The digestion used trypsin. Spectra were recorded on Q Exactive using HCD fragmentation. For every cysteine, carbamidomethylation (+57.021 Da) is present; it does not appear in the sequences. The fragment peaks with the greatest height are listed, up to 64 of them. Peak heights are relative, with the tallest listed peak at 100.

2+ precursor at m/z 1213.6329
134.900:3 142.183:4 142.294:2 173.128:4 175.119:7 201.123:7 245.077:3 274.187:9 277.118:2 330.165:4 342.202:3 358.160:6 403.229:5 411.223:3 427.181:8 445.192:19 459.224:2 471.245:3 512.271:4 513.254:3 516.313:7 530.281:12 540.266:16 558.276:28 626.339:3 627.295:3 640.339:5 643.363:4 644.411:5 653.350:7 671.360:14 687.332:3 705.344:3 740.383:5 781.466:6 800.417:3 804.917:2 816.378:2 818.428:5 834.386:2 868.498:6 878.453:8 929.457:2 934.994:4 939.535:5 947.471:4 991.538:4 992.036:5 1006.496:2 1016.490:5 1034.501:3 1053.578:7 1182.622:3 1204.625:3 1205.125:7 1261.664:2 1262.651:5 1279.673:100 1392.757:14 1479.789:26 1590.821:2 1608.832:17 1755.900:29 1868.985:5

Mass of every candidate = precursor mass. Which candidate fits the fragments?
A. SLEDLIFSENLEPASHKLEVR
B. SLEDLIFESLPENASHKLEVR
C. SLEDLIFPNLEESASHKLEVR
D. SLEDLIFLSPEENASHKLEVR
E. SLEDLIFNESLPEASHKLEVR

Chosen: B (SLEDLIFESLPENASHKLEVR). Matches (b and y ions) = 23 for A, 29 for B, 21 for C, 23 for D and 21 for E.

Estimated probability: 99%
Marked peaks: 173.128 (a2) | 175.119 (y1) | 201.123 (b2) | 245.077 (int. ED) | 274.187 (y2) | 277.118 (int. FE) | 330.165 (b3) | 342.202 (int. DLI) | 358.160 (int. LED) | 403.229 (y3) | 427.181 (b4-H2O) | 445.192 (b4) | 471.245 (int. LEDL) | 516.313 (y4) | 530.281 (a5) | 540.266 (b5-H2O) | 558.276 (b5) | 640.339 (y11²⁺) | 643.363 (a6) | 644.411 (y5) | 653.350 (b6-H2O) | 671.360 (b6) | 781.466 (y6) | 800.417 (b7-H2O) | 804.917 (y14²⁺) | 818.428 (b7) | 868.498 (y7) | 878.453 (y15²⁺) | 929.457 (b8-H2O) | 934.994 (y16²⁺) | 939.535 (y8) | 947.471 (b8) | 991.538 (y17²⁺) | 992.036 (y17²⁺ iso1) | 1016.490 (b9-H2O) | 1034.501 (b9) | 1053.578 (y9) | 1182.622 (y10) | 1204.625 (precursor-H2O²⁺) | 1205.125 (precursor-NH3²⁺) | 1261.664 (y11-H2O) | 1262.651 (y11-NH3) | 1279.673 (y11) | 1392.757 (y12) | 1479.789 (y13) | 1590.821 (y14-H2O) | 1608.832 (y14) | 1755.900 (y15) | 1868.985 (y16)